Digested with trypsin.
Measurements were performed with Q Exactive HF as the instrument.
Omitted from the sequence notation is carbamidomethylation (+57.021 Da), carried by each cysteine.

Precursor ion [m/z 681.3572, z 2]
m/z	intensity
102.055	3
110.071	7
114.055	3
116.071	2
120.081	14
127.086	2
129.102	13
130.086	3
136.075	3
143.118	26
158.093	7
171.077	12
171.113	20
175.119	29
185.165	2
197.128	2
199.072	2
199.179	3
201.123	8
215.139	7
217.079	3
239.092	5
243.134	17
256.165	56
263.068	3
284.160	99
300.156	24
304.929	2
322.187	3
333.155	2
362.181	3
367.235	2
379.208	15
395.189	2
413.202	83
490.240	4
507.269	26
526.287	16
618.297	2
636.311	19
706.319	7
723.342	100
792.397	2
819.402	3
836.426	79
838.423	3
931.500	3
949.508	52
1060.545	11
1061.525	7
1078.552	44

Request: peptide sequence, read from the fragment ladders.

From precursor m/z 681.3572 and charge 2+, the neutral mass comes to 1360.700 Da.

Starting from water plus a proton (19.018), the y series reads from the C-terminus:
y1 175.119: +156.101 = R
y2 322.187: +147.068 = F
y3 379.208: +57.021 = G
y4 507.269: +128.061 = Q
y5 636.311: +129.042 = E
y6 723.342: +87.031 = S
y7 836.426: +113.084 = L/I
y8 949.508: +113.082 = L/I
y9 1078.552: +129.044 = E
The last y ion falls 283.16 short of MH+, which corresponds to residues not identified by this step

Beginning at a proton (1.007), read the b ions from the N-terminus:
b1 114.055: +113.048 = A with the terminal +42.01
b2 171.077: +57.022 = G
b3 284.160: +113.083 = L/I
b4 413.202: +129.042 = E
b5 526.287: +113.085 = L/I

matched_peptide = [+42.0106]-AGLELLSEQGFR; calculated_mass = 1360.699 Da. Note that the steps do not separate L from I.

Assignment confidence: 0.99
Peak labels:
102.055,imm. E
114.055,b1
120.081,imm. F
143.118,internal-GL-CO
158.093,y1-NH3
171.077,b2
171.113,internal-GL
175.119,y1
201.123,internal-LS
215.139,internal-LE-CO
243.134,internal-LE
256.165,a3
284.160,b3
300.156,internal-GLE
322.187,y2
333.155,internal-QGF
379.208,y3
395.189,b4-H2O
413.202,b4
490.240,y4-NH3
507.269,y4
526.287,b5
618.297,y5-H2O
636.311,y5
706.319,y6-NH3
723.342,y6
819.402,y7-NH3
836.426,y7
931.500,y8-H2O
949.508,y8
1060.545,y9-H2O
1061.525,y9-NH3
1078.552,y9